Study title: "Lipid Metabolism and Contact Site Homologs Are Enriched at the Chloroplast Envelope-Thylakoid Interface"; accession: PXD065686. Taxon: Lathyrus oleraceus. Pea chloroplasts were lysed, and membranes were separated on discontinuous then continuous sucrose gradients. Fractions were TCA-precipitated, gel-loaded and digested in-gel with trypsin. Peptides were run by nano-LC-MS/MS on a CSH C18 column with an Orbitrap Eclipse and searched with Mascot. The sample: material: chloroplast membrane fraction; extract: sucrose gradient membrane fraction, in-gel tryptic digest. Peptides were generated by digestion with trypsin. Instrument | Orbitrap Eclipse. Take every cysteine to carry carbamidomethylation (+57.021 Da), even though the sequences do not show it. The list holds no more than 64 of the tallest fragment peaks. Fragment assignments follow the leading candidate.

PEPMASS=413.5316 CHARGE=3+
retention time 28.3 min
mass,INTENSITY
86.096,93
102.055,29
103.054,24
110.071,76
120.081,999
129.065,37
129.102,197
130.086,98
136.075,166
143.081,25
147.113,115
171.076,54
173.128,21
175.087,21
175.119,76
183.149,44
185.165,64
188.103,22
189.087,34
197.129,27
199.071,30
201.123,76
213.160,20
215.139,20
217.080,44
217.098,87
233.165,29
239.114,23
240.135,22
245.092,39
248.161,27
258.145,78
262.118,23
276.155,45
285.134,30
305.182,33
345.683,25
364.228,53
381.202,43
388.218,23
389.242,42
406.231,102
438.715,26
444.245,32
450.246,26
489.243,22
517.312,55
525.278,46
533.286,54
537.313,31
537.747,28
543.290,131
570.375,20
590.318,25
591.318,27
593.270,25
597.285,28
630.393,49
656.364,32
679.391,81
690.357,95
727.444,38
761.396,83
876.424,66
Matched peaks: 147.11 -> y1 +K | 248.16 -> y2 +T | 305.18 -> y3 +G | 406.23 -> y4 +T | 543.29 -> y5 +H | 690.36 -> y6 +F | 345.68 -> y6(2+) | 761.40 -> y7 +A | 381.20 -> y7(2+) | 876.42 -> y8 +D | 438.72 -> y8(2+) | 489.24 -> y9(2+) +T | 262.12 -> b2 +FN | 129.10 -> y1-H2O | 130.09 -> y1-NH3 | 388.22 -> y4-H2O | 525.28 -> y5-H2O | 537.75 -> y10-NH3(2+) | 245.09 -> b2-NH3 | 239.11 -> internal-HT | 285.13 -> internal-FH | 110.07 -> imm. H | 120.08 -> imm. F
Ranking:
#1 FNTDAFHTGTK, confident, 99%
Mods: none | Monoisotopic mass: 1237.5728 Da | Precursor mass error: +0.2 ppm | Intensity explained: 57% | Neutral mass: 1237.573 Da